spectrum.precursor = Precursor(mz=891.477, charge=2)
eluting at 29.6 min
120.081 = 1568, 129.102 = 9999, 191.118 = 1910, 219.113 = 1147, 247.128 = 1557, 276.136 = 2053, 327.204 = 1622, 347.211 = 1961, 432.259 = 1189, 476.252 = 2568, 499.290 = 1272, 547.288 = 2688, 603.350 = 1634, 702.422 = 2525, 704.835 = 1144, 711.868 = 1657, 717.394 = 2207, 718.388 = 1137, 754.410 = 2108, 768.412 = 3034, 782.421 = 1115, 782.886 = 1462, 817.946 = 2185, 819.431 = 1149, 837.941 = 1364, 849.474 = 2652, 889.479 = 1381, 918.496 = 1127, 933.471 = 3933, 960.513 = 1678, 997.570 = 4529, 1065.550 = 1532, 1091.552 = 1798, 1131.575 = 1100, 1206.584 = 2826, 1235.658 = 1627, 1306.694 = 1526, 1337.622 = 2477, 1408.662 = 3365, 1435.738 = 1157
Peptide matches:
- AFKEAGITDPTKYLVE	0.75
- AFKEAGITDPTKYIVE	0.25
The I/L forms fit the peaks equally well.
Neutral mass: 1780.939 Da
Ions assigned (first sequence):
  933.471 b(9)
  768.412 b(14)++
  547.288 b(5)
  849.474 y(7)
  476.252 b(4)
  702.422 int(PTKYLV)
  717.394 b(7)
  817.946 b(15)++
  347.211 b(3)
  191.118 a(2)
  711.868 b(13)++
  603.350 int(PTKYL)
  1235.658 y(11)
  327.204 int(PTK)
  120.081 immonium F
  247.128 y(2)
  1065.550 y(9)
  1306.694 y(12)
  1435.738 y(13)
  219.113 b(2)
  782.421 y(14)++
  1131.575 b(11)
Likely co-fragmented peptide: AFGVAMDMATQIDERK, charge 2, m/z 891.93; its peaks: b(3) 276.136, y(3) 432.259, y(7) 889.479, y(8) 960.513, y(9) 1091.552, y(10) 1206.584, y(11) 1337.622, y(12) 1408.662

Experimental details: Species listed for the study: Nitratidesulfovibrio vulgaris str. Hildenborough and Methanococcus maripaludis S2. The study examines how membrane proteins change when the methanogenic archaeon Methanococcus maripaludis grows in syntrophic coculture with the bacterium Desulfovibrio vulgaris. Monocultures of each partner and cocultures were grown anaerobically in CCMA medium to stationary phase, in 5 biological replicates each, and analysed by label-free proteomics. The sample: treatment: monoculture; material: whole cells; medium: CCMA medium, anaerobic, 37 °C; time: stationary phase. Protein digestion was performed with trypsin. The fragmentation method was HCD, and the measurements were made on Orbitrap Exploris 480.